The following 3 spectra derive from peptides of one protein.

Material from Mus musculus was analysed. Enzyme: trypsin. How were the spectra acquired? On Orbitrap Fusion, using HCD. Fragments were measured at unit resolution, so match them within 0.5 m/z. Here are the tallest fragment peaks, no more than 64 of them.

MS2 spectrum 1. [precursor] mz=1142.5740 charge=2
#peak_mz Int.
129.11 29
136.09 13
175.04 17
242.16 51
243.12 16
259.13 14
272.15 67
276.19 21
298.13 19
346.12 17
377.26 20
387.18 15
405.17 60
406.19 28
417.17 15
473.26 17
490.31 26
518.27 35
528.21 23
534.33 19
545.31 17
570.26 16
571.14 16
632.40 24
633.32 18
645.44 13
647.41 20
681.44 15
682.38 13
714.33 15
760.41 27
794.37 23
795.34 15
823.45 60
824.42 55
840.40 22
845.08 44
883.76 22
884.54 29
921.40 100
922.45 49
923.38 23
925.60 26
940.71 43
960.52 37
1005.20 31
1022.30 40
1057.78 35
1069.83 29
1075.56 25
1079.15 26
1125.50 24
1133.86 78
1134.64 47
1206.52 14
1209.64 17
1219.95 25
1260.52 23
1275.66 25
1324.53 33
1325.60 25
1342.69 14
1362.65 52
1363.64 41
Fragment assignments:
276.19,y_2 +EK
632.40,y_5 +NLE
760.41,y_6 +K
960.52,y_8 +AE
1075.56,y_9 +D
1275.66,y_11 +EA
1362.65,y_12 +S
1022.30,y_17^2+
1057.78,y_18^2+ +A
242.16,b_3 +GIA
647.41,b_6 +YIE
794.37,b_7 +F
1209.64,b_11
1324.53,b_12 +D
1005.20,b_18^2+
129.11,y_1-H2O
259.13,y_2-NH3
377.26,a_4
490.31,a_5
387.18,b_4-H2O or y_3-H2O
405.17,y_3 or b_4
518.27,y_4 or b_5
940.71,y_16^2+ or b_17^2+
1133.86,precursor-H2O^2+
136.09,Y immonium
795.34,b_7 iso1
1325.60,b_12 iso1
1363.64,y_12 iso1
Proposed sequence: GIAYIEFKSEADAEKNLEEK [99%]

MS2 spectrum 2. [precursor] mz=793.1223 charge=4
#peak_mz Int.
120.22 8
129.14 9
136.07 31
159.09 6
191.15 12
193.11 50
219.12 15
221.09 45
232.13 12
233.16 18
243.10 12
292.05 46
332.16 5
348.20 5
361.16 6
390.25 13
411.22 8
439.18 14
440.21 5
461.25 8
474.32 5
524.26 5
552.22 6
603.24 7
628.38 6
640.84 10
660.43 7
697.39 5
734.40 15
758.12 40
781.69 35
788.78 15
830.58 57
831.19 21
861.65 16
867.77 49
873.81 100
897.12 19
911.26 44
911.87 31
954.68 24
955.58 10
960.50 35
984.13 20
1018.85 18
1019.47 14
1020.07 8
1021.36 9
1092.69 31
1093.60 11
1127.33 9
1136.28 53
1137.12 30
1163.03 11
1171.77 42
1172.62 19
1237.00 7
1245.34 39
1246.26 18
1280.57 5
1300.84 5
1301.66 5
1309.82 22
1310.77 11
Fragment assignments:
232.13,y_2 +GR
361.16,y_3 +E
474.32,y_4 +I
603.24,y_5 +E
734.40,y_6 +M
1280.57,y_11
640.84,y_11^2+
697.39,y_12^2+ +L
861.65,y_15^2+ +KEA
897.12,y_16^2+ +A
954.68,y_17^2+ +D
1018.85,y_18^2+ +E
1092.69,y_19^2+ +F
1136.28,y_20^2+ +S
758.12,y_20^3+
1171.77,y_21^2+ +A
781.69,y_21^3+
1245.34,y_22^2+ +F
830.58,y_22^3+
1309.82,y_23^2+ +E
873.81,y_23^3+
911.26,y_24^3+ +I
960.50,y_25^3+ +F
984.13,y_26^3+ +A
221.09,b_2 +GY
292.05,b_3 +A
439.18,b_4 +F
552.22,b_5 +I
1300.84,y_23-H2O^2+
193.11,a_2
411.22,a_4
524.26,a_5
120.22,F immonium
136.07,Y immonium
440.21,b_4 iso1
Proposed sequence: GYAFIEFASFEDAKEALNSCNKMEIEGR [99%]

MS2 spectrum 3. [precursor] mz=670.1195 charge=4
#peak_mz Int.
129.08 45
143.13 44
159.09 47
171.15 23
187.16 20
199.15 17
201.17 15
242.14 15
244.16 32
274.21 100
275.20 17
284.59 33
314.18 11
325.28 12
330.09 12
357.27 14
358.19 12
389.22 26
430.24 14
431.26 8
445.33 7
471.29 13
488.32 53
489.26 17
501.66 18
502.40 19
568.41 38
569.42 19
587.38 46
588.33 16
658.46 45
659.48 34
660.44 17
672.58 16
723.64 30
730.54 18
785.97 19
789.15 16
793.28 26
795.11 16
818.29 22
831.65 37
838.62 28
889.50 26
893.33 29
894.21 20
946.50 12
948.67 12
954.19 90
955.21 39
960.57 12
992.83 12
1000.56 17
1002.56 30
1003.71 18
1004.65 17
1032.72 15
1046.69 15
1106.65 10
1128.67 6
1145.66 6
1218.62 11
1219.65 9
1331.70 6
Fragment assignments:
274.21,y_2 +VR
389.22,y_3 +D
488.32,y_4 +V
587.38,y_5 +V
658.46,y_6 +A
1000.56,y_9 +NDL
1128.67,y_10 +K
730.54,y_13^2+ +LFA
795.11,y_14^2+ +E
838.62,y_15^2+ +S
793.28,y_21^3+
187.16,b_2 +SV
430.24,b_4 +NE
889.50,b_8
445.33,b_8^2+
1002.56,b_9 +I
1218.62,b_11 +SE
1331.70,b_12 +L
954.19,b_17^2+
471.29,y_4-NH3
785.97,y_14-H2O^2+
159.09,a_2
489.26,y_4 iso1
588.33,y_5 iso1
1003.71,b_9 iso1
1219.65,b_11 iso1
Proposed sequence: SVNELKFAISELFAKNDLAVVDVR [99%]

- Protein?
  Nucleolin (Ncl, P09405).

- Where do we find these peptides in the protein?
  SVNELKFAISELFAKNDLAVVDVR (321-344), GIAYIEFKSEADAEKNLEEK (432-451), GYAFIEFASFEDAKEALNSCNKMEIEGR (525-552).

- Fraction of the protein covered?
  That is 72 of 707 residues, so 10%.